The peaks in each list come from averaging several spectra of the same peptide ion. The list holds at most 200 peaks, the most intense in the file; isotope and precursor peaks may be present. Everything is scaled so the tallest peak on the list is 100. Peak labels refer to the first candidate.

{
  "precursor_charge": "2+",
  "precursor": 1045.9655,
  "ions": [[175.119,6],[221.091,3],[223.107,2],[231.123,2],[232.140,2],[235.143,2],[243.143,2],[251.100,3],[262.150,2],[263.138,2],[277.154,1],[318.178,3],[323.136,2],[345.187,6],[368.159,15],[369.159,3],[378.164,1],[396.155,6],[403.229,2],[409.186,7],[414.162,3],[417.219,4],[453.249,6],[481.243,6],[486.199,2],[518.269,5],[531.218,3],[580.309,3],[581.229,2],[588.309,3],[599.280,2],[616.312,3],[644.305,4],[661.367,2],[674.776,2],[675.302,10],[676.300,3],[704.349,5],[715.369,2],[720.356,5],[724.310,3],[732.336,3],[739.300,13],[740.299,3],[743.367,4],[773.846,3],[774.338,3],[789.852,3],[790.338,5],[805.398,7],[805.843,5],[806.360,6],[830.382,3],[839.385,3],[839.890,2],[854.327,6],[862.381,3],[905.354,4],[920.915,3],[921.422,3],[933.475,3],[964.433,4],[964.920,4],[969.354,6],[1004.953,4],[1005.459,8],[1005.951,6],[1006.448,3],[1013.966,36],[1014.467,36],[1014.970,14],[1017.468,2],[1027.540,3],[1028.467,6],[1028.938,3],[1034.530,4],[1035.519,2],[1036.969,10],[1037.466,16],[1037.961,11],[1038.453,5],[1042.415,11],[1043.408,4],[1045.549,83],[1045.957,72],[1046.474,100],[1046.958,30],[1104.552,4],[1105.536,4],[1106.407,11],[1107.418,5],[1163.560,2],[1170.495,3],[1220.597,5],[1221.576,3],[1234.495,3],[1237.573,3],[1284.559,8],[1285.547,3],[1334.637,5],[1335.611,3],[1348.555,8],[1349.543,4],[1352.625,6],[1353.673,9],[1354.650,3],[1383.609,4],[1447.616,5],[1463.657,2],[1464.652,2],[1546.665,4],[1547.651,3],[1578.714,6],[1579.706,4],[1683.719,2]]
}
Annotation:
ion	m/z
y1	175.12
b2	221.09
y2	262.15
internal-GFI	318.18
y3-CH4SO	345.19
b3	368.16
b3 isotope	369.16
y3	409.19
a4	453.25
b4	481.24
y5	581.23
a5	616.31
b5	644.31
y12^2+	674.78
y7-CH4SO	675.30
y7-CH4SO isotope	676.30
a6	715.37
y13^2+	724.31
y7	739.30
y7 isotope	740.30
b6	743.37
y14-CH4SO^2+	773.85
y14-CH4SO^2+ isotope	774.34
y8-CH4SO	790.34
y14^2+	805.84
y15-CH4SO^2+	830.38
y8	854.33
y15^2+	862.38
y9-CH4SO	905.35
y17^2+	964.43
y17^2+ isotope	964.92
y9	969.35
precursor-CH4SO^2+	1013.97
precursor-CH4SO^2+ isotope	1014.47
precursor-CH4SO^2+ 2nd isotope	1014.97
precursor-H2O^2+	1036.97
precursor-H2O^2+ isotope	1037.47
precursor-H2O^2+ 2nd isotope	1037.96
precursor-H2O^2+ 3rd isotope	1038.45
y10-CH4SO	1042.42
y10-CH4SO isotope	1043.41
precursor^2+	1045.96
precursor^2+ isotope	1046.47
b9-H2O	1104.55
b9-NH3	1105.54
y10	1106.41
y10 isotope	1107.42
y11-CH4SO	1170.50
y11	1234.50
y12-CH4SO	1284.56
y12-CH4SO isotope	1285.55
b11-NH3	1335.61
y12	1348.56
y12 isotope	1349.54
b11	1352.63
y13-CH4SO	1383.61
y13	1447.62
y14-CH4SO	1546.67
y14-CH4SO isotope	1547.65
Proposed sequence: YGFIYVNKHDDGTGDM(ox)SR, 99%
Modifications: oxidation on M16
Monoisotopic mass: 2089.9164 Da
Explained intensity: 65%
Backbone bonds with an ion: 15 of 17
From protein: 6-phospho-beta-glucosidase BglA (bglA, Q46829)
Residues: 442-459
Taxon: Escherichia coli
Residues the ladder does not order: G12-T13, G14-D15

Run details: Organism: Escherichia coli. Fragment ions were generated by HCD.